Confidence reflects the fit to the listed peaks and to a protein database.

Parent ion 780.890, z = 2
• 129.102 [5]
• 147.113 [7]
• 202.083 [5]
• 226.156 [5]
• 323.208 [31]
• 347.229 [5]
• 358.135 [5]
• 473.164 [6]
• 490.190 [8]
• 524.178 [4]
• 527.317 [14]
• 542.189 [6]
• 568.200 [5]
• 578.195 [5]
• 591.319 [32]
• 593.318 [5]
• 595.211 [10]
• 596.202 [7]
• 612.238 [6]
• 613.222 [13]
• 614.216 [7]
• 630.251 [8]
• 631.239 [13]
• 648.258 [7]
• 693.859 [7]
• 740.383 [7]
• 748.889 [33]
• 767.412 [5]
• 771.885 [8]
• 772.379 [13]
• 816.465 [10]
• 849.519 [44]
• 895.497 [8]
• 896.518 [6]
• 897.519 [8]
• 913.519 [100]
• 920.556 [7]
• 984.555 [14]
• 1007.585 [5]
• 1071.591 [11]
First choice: SSSNNSAPPKPM(+15.99)SLK (confidence 99%)
Modifications: oxidation on M12
Calculated monoisotopic mass: 1559.7614 Da
Intensity explained: 81%
Backbone bonds with an ion: 9 of 14
From protein: T-complex protein 10A homolog 1 (TCP10L, Q8TDR4)
Location: 157-171
Protein's organism: Homo sapiens
Neutral mass: 1559.765 Da
Assignments: {"y1-H2O": 129.102, "y1": 147.113, "int(SN)": 202.083, "int(PK)": 226.156, "int(PPK)": 323.208, "y3": 347.229, "b4-H2O": 358.135, "b5-NH3": 473.164, "b5": 490.190, "y5-CH4SO": 527.317, "y5": 591.319, "y11++": 593.318, "b7-H2O": 630.251, "b7-NH3": 631.239, "b7": 648.258, "y13++": 693.859, "parent-CH4SO++": 748.889, "parent-H2O++": 771.885, "parent-NH3++": 772.379, "y7": 816.465, "y8-CH4SO": 849.519, "y8": 913.519, "y9-CH4SO": 920.556, "y9": 984.555, "y10-CH4SO": 1007.585, "y10": 1071.591}

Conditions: The sample was obtained from Homo sapiens. Proteolysis was carried out with trypsin. Precursors were fragmented using HCD.